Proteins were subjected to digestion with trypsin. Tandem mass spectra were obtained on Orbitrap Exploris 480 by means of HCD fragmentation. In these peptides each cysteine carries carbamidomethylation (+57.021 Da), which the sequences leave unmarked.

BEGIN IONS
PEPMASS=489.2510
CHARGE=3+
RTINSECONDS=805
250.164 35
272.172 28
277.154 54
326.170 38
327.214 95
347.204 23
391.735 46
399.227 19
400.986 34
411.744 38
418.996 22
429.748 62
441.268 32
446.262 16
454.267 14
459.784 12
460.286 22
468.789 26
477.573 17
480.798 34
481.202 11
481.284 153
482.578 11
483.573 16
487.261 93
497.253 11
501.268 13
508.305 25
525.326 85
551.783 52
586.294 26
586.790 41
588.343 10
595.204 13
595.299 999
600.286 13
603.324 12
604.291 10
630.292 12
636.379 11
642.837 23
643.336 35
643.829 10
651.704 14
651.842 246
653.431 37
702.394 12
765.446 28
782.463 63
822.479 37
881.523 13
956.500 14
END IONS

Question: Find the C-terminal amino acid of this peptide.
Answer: Residue: arginine (R).

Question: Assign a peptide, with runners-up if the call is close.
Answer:
  YLSEDRNQLTAR, probability 99%

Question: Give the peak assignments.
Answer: 347.204 [y3], 460.286 [y4], 588.343 [y5], 702.394 [y6], 429.748 [y7²⁺], 487.261 [y8²⁺], 551.783 [y9²⁺], 595.299 [y10²⁺], 651.842 [y11²⁺], 277.154 [b2], 586.294 [y10-H2O²⁺], 586.790 [y10-NH3²⁺], 642.837 [y11-H2O²⁺], 483.573 [parent-NH3³⁺], 643.336 [y11-H2O²⁺+i]

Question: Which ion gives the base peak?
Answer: That's y10²⁺ at m/z 595.299, in other words the last 10 residues (SEDRNQLTAR), charge 2+.

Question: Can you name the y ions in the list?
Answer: y3, y4, y5, y6, y7, y8, y9, y10 and y11.

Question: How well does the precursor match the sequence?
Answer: Using the theoretical m/z of 489.2513, one obtains an error of -0.6 ppm.

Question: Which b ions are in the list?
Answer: b2.